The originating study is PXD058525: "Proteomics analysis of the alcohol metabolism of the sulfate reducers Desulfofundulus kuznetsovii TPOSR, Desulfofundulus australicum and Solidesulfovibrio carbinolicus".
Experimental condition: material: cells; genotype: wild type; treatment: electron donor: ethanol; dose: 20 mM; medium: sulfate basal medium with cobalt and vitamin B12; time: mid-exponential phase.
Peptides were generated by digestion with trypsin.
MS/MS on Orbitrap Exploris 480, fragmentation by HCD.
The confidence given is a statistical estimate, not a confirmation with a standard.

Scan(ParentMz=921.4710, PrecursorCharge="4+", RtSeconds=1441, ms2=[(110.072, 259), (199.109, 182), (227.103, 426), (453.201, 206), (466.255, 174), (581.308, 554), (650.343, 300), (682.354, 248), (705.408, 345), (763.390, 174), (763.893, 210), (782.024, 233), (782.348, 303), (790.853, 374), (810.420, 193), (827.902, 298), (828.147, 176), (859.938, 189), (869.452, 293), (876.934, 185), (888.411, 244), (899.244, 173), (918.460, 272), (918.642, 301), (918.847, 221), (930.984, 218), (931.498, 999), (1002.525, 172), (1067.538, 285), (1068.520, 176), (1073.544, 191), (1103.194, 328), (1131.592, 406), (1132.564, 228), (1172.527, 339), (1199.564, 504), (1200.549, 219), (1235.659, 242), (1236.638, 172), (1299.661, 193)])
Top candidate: ARVEQGLDPTPAPESVAAAAPEPEPEAAPEPAPAPPR
Est. probability: 0.90
Modified residues: none
Elemental formula: C161H252N44O55
Calculated monoisotopic mass: 3681.8275 Da
Precursor error: +7.4 ppm
Intensity explained: 38%
Bond coverage: 11 of 36
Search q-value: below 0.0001
Protein match: Yip1 domain-containing protein (C3Y92_18430, A0A4P6HQN7)
Location: 226-262
Neutral mass: 3681.855 Da
Matched peaks:
705.408	y7
931.498	y9
466.255	y9^2
1002.525	y10
1299.661	y13
650.343	y13^2
763.390	y15^2
827.902	y16^2
869.452	b8
1067.538	b10
1235.659	b12
859.938	b17^2
930.984	b19^2
453.201	PEPE internal
763.893	y15^2+i